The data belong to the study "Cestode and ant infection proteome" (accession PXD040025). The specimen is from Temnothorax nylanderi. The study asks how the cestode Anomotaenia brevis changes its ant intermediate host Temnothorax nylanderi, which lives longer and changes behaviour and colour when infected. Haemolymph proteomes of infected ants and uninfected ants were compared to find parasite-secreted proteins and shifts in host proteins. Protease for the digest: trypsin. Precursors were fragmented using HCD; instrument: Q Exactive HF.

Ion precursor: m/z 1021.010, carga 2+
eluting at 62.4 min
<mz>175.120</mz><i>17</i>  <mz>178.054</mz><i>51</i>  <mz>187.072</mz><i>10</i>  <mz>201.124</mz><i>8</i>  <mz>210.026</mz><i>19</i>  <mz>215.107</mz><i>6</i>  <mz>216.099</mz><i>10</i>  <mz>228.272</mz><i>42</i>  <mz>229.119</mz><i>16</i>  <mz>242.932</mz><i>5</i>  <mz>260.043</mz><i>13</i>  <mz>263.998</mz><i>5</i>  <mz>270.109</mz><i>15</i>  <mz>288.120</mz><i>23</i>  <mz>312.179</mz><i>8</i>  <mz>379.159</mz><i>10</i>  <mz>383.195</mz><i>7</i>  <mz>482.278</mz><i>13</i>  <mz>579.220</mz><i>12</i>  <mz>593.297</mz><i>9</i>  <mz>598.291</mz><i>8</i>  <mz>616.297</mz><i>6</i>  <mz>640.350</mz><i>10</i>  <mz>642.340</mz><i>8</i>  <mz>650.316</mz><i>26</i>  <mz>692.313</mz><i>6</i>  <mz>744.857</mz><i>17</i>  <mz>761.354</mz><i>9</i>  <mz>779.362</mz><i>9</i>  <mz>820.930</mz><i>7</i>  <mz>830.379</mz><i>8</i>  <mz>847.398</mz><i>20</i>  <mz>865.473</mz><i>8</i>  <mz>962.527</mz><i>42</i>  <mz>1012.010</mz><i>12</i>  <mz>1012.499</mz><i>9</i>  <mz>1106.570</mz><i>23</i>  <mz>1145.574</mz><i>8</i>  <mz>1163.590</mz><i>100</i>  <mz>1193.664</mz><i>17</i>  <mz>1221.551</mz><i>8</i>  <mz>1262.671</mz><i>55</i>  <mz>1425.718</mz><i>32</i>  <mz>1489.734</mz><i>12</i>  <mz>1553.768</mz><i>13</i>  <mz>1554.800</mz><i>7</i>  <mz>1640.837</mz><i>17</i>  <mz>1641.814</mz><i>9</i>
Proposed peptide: GETLSQYVGSGPPQGTGLHR
Estimated probability: 99%
Monoisotopic mass: 2040.0025 Da
Share of listed intensity explained: 59%
Source protein: Phosphatidylethanolamine-binding protein-like protein F40A3.3 (DBV15_03430, A0A4S2KE23)
Neutral mass: 2040.005 Da
Residues the ladder does not order: G1-E2, S10-G11, P13-Q14, G15-T16, G17-L18
Identified fragments: 175.120 (y1+) | 312.179 (y2+) | 482.278 (y4+) | 640.350 (y6+) | 865.473 (y8+) | 962.527 (y9+) | 1106.570 (y11+) | 1163.590 (y12+) | 1262.671 (y13+) | 1425.718 (y14+) | 1553.768 (y15+) | 1640.837 (y16+) | 187.072 (b2+) | 288.120 (b3+) | 616.297 (b6+) | 779.362 (b7+) | 1145.574 (y12-H2O+) | 270.109 (b3-H2O+) | 383.195 (b4-H2O+) | 598.291 (b6-H2O+) | 761.354 (b7-H2O+) | 1012.010 (precursor-H2O++) | 1012.499 (precursor-NH3++) | 201.124 (internal-LS) | 216.099 (internal-SQ)